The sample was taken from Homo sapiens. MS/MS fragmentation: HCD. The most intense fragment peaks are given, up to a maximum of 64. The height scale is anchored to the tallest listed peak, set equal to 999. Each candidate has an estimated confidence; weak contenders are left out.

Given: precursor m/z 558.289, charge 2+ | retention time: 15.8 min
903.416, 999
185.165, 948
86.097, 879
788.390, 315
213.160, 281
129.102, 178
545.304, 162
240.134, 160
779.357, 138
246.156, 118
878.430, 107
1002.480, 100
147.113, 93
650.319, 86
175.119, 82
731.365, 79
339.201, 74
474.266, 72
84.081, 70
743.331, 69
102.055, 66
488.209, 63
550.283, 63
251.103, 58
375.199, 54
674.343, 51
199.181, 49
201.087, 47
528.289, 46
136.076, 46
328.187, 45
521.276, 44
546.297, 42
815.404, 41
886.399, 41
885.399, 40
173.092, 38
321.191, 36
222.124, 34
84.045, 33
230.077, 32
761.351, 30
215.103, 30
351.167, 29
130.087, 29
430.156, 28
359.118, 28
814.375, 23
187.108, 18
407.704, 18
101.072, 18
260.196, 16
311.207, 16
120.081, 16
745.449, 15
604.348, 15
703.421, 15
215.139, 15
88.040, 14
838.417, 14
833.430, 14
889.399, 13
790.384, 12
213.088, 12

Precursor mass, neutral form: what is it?
Mass (neutral) 1114.563 Da, computed as (m/z − 1.00728) × 2.

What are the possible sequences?
LVDGGEAVEAR
Posterior probability: 0.99

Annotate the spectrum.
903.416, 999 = y9+
185.165, 948 = a2+
86.097, 879 = immonium L/I
788.390, 315 = y8+
213.160, 281 = b2+
129.102, 178 = unassigned
545.304, 162 = y5+
240.134, 160 = unassigned
779.357, 138 = unassigned
246.156, 118 = y2+
878.430, 107 = unassigned
1002.480, 100 = y10+
147.113, 93 = unassigned
650.319, 86 = unassigned
175.119, 82 = y1+
731.365, 79 = y7+
339.201, 74 = unassigned
474.266, 72 = y4+
84.081, 70 = unassigned
743.331, 69 = unassigned
102.055, 66 = immonium E
488.209, 63 = unassigned
550.283, 63 = unassigned
251.103, 58 = unassigned
375.199, 54 = y3+
674.343, 51 = y6+
199.181, 49 = unassigned
201.087, 47 = int(EA)
528.289, 46 = unassigned
136.076, 46 = unassigned
328.187, 45 = b3+
521.276, 44 = unassigned
546.297, 42 = unassigned
815.404, 41 = unassigned
886.399, 41 = y9-H2O+ iso1
885.399, 40 = y9-H2O+
173.092, 38 = int(EA-CO)
321.191, 36 = unassigned
222.124, 34 = unassigned
84.045, 33 = immonium E-H2O
230.077, 32 = int(DGG)
761.351, 30 = unassigned
215.103, 30 = int(VD)
351.167, 29 = unassigned
130.087, 29 = unassigned
430.156, 28 = unassigned
359.118, 28 = int(DGGE)
814.375, 23 = unassigned
187.108, 18 = int(VD-CO)
407.704, 18 = unassigned
101.072, 18 = unassigned
260.196, 16 = unassigned
311.207, 16 = unassigned
120.081, 16 = unassigned
745.449, 15 = unassigned
604.348, 15 = unassigned
703.421, 15 = unassigned
215.139, 15 = unassigned
88.040, 14 = immonium D
838.417, 14 = unassigned
833.430, 14 = unassigned
889.399, 13 = unassigned
790.384, 12 = unassigned
213.088, 12 = unassigned

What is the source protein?
Cingulin (CGN, Q9P2M7), residues 752 to 762.

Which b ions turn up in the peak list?
b2 and b3.